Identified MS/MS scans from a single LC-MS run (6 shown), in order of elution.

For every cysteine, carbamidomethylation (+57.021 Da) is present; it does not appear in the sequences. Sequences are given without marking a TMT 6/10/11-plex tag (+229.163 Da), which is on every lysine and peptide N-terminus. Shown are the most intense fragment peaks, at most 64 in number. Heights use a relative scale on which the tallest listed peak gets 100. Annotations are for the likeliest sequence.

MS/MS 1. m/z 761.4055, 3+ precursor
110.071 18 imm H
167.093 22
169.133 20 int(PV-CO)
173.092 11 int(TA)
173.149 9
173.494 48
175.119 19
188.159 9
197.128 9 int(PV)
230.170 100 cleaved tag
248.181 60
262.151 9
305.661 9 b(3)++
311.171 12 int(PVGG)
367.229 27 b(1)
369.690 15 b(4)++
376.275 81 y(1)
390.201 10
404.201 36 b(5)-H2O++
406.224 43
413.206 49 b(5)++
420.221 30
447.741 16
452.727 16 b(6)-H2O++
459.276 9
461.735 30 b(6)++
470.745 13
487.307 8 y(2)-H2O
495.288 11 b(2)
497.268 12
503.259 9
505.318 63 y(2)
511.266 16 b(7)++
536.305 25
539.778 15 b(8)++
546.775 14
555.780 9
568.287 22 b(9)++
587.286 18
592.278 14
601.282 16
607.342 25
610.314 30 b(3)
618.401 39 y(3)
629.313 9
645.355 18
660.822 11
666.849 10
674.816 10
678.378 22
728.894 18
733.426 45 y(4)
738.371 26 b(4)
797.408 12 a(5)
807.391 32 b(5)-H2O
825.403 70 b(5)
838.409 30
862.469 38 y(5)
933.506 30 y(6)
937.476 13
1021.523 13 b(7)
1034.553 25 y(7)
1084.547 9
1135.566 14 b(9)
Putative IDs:
#1 HQDQSPVGGLTAEDIEK (confidence 99%)

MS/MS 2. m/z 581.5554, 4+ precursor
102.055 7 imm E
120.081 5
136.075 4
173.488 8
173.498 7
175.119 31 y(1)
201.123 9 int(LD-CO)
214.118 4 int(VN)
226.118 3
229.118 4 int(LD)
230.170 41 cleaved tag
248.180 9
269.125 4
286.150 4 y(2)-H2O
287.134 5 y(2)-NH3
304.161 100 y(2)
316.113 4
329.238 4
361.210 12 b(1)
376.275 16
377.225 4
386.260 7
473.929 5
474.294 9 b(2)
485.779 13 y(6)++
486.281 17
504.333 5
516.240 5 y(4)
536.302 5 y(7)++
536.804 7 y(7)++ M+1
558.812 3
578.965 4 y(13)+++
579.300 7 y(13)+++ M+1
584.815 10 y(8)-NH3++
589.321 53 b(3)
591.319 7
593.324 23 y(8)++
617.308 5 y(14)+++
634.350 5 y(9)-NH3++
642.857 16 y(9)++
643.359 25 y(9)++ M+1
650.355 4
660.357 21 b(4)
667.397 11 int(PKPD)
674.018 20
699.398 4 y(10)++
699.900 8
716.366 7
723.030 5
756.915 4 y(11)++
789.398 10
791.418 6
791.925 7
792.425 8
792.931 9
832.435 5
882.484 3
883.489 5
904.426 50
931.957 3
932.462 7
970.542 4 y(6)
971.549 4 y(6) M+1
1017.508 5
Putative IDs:
#1 MLDAEDIVNTPKPDER, carrying a sodium ion in place of a proton (+21.982 Da) at an undetermined site (confidence 90%)

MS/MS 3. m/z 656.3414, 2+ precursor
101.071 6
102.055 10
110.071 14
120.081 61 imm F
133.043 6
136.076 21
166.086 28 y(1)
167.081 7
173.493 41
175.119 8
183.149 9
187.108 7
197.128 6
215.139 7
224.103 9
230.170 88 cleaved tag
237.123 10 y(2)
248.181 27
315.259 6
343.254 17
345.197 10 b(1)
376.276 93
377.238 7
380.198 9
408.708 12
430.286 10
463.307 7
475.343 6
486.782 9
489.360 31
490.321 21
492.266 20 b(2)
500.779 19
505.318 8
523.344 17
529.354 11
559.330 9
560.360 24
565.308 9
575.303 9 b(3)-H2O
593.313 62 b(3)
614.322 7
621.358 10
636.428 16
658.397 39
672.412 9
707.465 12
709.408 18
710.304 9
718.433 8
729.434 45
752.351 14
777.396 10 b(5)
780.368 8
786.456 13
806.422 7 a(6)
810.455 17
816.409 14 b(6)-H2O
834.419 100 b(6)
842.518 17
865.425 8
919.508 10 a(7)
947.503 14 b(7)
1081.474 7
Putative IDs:
#1 DFTPSGIAGAF (confidence 99%)

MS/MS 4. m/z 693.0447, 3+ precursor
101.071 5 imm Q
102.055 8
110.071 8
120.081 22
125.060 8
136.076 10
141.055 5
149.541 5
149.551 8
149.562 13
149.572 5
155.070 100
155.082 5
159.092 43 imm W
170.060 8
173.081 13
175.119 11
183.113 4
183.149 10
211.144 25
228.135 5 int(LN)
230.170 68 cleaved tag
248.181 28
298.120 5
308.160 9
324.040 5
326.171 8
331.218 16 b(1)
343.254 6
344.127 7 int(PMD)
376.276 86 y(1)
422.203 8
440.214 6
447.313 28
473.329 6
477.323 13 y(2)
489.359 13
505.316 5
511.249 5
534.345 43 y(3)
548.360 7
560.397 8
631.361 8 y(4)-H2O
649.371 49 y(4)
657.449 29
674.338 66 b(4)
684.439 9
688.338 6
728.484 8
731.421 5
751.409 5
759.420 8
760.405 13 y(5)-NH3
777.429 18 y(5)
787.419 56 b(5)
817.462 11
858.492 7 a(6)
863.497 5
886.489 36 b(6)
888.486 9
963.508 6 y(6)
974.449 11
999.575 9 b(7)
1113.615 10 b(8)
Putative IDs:
#1 TPMDLVLNWQN(deam)GTK selected as M+1 (confidence 90%)

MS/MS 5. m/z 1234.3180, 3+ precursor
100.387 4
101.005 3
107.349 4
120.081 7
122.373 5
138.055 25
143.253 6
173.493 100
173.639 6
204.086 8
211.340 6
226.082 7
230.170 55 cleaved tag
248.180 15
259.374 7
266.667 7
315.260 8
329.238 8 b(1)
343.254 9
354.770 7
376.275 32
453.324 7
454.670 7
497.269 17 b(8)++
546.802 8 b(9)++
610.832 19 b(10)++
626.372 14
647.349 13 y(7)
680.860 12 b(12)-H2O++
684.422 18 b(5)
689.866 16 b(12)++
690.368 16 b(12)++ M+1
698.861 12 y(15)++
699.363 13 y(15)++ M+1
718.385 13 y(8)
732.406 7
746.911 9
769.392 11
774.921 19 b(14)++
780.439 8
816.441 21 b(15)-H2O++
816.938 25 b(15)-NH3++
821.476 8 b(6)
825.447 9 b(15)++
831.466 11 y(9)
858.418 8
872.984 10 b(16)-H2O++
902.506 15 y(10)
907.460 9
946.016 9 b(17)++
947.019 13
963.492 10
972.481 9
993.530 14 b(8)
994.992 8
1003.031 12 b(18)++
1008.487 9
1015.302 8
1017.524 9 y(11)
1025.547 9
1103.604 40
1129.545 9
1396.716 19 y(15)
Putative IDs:
#1 VGNLAHGDVQTGLGTIQNWLPGPQDAIAGGLASSR selected as M+1 (confidence 99%)

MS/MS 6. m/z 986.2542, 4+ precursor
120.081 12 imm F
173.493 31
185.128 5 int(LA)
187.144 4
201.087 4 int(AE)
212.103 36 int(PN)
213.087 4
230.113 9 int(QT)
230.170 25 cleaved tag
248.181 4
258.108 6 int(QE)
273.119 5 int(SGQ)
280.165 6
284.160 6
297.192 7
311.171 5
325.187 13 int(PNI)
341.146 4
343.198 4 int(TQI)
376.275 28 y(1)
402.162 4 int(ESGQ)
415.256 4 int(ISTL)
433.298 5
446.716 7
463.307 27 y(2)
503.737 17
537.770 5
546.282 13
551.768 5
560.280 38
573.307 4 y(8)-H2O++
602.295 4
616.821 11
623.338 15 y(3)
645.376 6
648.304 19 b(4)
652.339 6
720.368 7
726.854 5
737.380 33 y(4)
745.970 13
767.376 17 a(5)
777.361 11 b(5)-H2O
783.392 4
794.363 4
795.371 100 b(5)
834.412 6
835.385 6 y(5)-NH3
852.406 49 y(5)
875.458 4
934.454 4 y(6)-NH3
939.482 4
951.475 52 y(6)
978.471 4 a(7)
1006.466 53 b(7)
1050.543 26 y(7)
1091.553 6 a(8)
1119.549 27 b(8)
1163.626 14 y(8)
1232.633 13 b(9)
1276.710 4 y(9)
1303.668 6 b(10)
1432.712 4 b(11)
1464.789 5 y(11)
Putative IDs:
#1 ESDSFPNILAESGQETAQTQISTLLVVDNCSK selected as M+2 (confidence 98%)

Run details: The sample under study is from Sus scrofa domesticus. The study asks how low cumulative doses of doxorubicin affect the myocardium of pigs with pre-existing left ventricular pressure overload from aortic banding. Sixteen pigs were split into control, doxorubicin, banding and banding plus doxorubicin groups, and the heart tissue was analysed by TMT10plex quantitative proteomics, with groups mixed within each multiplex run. Sample details: strain: Large White; material: myocardial tissue. Proteins were digested with trypsin. Acquisition: HCD on Orbitrap Fusion.